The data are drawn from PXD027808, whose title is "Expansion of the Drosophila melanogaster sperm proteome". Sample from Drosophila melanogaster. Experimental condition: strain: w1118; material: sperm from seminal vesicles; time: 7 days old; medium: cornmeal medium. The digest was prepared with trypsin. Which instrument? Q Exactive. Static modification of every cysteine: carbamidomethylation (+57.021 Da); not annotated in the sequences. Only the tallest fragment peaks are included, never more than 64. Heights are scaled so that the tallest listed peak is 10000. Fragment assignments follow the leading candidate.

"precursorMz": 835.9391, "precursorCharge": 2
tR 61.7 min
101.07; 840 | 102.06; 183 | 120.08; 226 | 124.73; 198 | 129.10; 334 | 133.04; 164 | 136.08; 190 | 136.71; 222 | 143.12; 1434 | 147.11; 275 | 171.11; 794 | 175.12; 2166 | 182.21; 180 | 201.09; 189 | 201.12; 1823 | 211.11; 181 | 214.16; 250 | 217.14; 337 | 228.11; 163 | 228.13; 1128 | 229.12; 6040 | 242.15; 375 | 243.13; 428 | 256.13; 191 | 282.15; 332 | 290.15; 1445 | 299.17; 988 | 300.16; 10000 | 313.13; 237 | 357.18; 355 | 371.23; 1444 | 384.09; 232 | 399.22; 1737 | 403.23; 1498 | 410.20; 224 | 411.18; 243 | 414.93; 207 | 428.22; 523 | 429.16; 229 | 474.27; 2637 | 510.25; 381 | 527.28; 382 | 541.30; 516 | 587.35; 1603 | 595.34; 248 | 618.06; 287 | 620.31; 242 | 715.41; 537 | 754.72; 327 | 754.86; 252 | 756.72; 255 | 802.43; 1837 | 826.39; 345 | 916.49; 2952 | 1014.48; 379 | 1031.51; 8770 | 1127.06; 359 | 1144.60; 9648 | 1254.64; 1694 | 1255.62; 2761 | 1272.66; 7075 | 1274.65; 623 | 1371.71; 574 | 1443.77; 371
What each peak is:
y1	175.12
y2	290.15
y3	403.23
y4	474.27
y5	587.35
y6	715.41
y7	802.43
y8	916.49
y9	1031.51
y10	1144.60
y11	1272.66
y12	1371.71
b2	229.12
b3	300.16
b4	399.22
b5	527.28
y9-NH3	1014.48
y11-H2O	1254.64
y11-NH3	1255.62
b2-H2O	211.11
b3-H2O	282.15
b5-NH3	510.25
a2	201.12
a4	371.23
internal-AV-CO	143.12
internal-AV	171.11
internal-EA	201.09
internal-QL-CO	214.16
internal-VQ	228.13
internal-QL	242.15
internal-AVQ	299.17
internal-QLD	357.18
internal-EAVQ	428.22
imm(Q)	101.07
imm(E)	102.06
Peptide candidates:
1. VEAVQLDNSQLALDR | 0.99
PTMs: none | Monoisotopic mass: 1669.8635 Da | Share of listed intensity explained: 90% | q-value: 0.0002 | Measured neutral mass: 1669.864 Da